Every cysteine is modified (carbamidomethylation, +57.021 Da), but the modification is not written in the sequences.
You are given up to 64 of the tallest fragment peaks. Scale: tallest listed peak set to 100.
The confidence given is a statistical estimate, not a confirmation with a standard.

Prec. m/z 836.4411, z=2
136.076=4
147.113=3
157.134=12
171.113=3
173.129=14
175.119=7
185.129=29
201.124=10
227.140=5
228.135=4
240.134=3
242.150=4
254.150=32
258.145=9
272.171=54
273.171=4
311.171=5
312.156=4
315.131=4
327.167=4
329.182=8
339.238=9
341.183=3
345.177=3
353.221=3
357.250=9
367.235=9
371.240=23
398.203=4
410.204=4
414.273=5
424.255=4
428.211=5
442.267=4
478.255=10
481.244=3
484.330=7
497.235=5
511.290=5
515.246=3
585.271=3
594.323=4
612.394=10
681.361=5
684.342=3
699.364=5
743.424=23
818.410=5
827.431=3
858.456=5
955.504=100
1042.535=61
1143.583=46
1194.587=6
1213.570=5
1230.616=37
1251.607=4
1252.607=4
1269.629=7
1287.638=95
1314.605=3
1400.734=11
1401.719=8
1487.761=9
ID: LASLGSTSPDMQIVPR [98%]
Modifications: none; Elemental formula: C71H122N20O24S; Matched intensity: 75%; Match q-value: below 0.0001; Protein match: DUF2191 domain-containing protein (GPY51_03880, A0A6L9JFL4)
Ion assignments:
136.076=4 ?
147.113=3 ?
157.134=12 a2
171.113=3 int(LG)
173.129=14 int(SL-CO)
175.119=7 y1
185.129=29 b2
201.124=10 int(SL)
227.140=5 ?
228.135=4 ?
240.134=3 int(SLG-H2O)
242.150=4 int(QI)
254.150=32 b3-H2O
258.145=9 int(SLG)
272.171=54 ?
273.171=4 ?
311.171=5 ?
312.156=4 ?
315.131=4 ?
327.167=4 ?
329.182=8 int(ASLG)
339.238=9 ?
341.183=3 ?
345.177=3 int(SLGS)
353.221=3 ?
357.250=9 ?
367.235=9 b4-H2O
371.240=23 y3
398.203=4 ?
410.204=4 ?
414.273=5 a5
424.255=4 b5-H2O
428.211=5 ?
442.267=4 b5
478.255=10 y8++
481.244=3 ?
484.330=7 y4
497.235=5 ?
511.290=5 b6-H2O
515.246=3 ?
585.271=3 int(PDMQI)
594.323=4 ?
612.394=10 ?
681.361=5 ?
684.342=3 int(PDMQIV)
699.364=5 b8-H2O
743.424=23 y6
818.410=5 ?
827.431=3 precursor-H2O++
858.456=5 y7
955.504=100 y8
1042.535=61 y9
1143.583=46 y10
1194.587=6 ?
1213.570=5 ?
1230.616=37 y11
1251.607=4 ?
1252.607=4 ?
1269.629=7 y12-H2O
1287.638=95 y12
1314.605=3 ?
1400.734=11 ?
1401.719=8 ?
1487.761=9 y14

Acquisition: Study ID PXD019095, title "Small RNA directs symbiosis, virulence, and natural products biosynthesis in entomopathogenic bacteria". Sample origin: Photorhabdus laumondii. Proteins were cut into peptides with trypsin. Instrument = Q Exactive.